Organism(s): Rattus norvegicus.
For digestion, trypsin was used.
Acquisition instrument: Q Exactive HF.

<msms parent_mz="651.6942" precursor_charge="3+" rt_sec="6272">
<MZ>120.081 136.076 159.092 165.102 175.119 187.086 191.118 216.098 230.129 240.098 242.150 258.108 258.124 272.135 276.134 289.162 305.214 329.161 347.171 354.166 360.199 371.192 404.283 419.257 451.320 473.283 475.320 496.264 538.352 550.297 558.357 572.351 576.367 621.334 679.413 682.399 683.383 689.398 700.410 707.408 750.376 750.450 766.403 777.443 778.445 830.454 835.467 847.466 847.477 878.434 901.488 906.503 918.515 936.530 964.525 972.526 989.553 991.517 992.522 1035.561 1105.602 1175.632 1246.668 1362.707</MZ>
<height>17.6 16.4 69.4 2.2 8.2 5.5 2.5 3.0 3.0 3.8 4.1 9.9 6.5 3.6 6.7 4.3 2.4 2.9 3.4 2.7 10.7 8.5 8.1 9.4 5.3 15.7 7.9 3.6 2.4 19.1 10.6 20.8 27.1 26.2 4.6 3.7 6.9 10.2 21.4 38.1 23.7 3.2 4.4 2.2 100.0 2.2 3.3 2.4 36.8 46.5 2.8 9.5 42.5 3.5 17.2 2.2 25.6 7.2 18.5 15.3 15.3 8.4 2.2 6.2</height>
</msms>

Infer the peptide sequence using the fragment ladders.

The 3+ precursor at m/z 651.6942 corresponds to a neutral mass of 1952.061 Da.

y ions: C-terminus first, starting mass water plus a proton (19.018):
y1 175.119: +156.101 = R
y2 289.162: +114.043 = N
y3 360.199: +71.037 = A
y4 473.283: +113.084 = L/I
y5 572.351: +99.068 = V
y6 700.410: +128.059 = Q
y7 847.477: +147.067 = F
y8 918.515: +71.038 = A
y9 989.553: +71.038 = A
y10 1175.632: +186.079 = W
y11 1246.668: +71.036 = A
Beyond the last y ion, up to the whole peptide (MH+): 706.40 = an unassigned stretch

For the b series, read from the N-terminus and start from a proton (1.007):
b1 404.283: +403.276 = V with the terminal +304.21
b2 475.320: +71.037 = A
b3 576.367: +101.047 = T
b4 707.408: +131.041 = M
b5 778.445: +71.037 = A
b6 964.525: +186.080 = W
b7 1035.561: +71.036 = A

The peptide that matches is (+304.21)-VATMAWAAFQVLANR, with a calculated mass of 1952.063 Da. Telling L from I takes more than these masses.

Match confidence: 99%
Interpreted peaks: 120.08 imm. F, 159.09 imm. W, 175.12 y1, 230.13 internal AW-28, 258.12 internal AW, 272.14 y2-17, 276.13 internal FQ, 289.16 y2, 305.21 cleaved tag, 329.16 internal AWA, 347.17 internal AFQ, 360.20 y3, 404.28 b1, 473.28 y4, 475.32 b2, 558.36 b3-18, 572.35 y5, 576.37 b3, 679.41 a4, 683.38 y6-17, 689.40 b4-18, 700.41 y6, 707.41 b4, 750.45 a5, 778.45 b5, 830.45 y7-17, 847.48 y7, 901.49 y8-17, 918.52 y8, 936.53 a6, 964.53 b6, 972.53 y9-17, 989.55 y9, 1035.56 b7, 1175.63 y10, 1246.67 y11